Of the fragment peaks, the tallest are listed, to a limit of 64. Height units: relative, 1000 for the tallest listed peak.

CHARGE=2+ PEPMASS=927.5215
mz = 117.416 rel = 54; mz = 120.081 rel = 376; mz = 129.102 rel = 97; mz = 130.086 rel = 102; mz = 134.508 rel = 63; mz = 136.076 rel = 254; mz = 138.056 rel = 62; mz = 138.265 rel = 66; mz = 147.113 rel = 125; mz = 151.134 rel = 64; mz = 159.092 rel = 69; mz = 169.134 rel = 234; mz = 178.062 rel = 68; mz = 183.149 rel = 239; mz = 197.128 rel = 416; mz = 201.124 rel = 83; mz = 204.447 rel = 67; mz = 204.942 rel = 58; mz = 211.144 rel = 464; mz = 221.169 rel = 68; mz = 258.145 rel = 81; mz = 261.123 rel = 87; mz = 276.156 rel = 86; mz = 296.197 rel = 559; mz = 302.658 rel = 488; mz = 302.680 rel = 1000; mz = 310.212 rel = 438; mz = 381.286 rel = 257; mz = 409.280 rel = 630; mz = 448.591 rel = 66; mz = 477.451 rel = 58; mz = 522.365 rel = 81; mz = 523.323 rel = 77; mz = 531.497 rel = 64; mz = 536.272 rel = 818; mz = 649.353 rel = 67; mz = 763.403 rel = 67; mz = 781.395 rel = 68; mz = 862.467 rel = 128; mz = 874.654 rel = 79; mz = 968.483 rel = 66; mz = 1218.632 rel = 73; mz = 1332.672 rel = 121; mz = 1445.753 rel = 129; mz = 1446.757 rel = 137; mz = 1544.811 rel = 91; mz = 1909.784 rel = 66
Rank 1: IPVVLNGGEIINLPYDK
ID confidence: high, 90%
PTMs: none
Monoisotopic mass: 1853.0299 Da
Precursor mass error: -0.8 ppm
Cleavages seen: 7 of 16
Neutral mass: 1853.028 Da
Identified fragments: y1-H2O = 129.102, y1-NH3 = 130.086, imm. Y = 136.076, y1 = 147.113, a2 = 183.149, b2 = 211.144, int PVV = 296.197, b3 = 310.212, a4 = 381.286, b4 = 409.280, b5 = 522.365, int PVVLN = 523.323, y7 = 862.467, y11 = 1218.632, y12 = 1332.672, y13 = 1445.753, y13 iso1 = 1446.757

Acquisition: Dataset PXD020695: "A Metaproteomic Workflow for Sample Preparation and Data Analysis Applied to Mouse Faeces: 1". Conditions of this sample: organism: mouse gut metagenome; material: faeces. The proteins had been digested by trypsin. Which instrument and fragmentation? Q Exactive HF and HCD.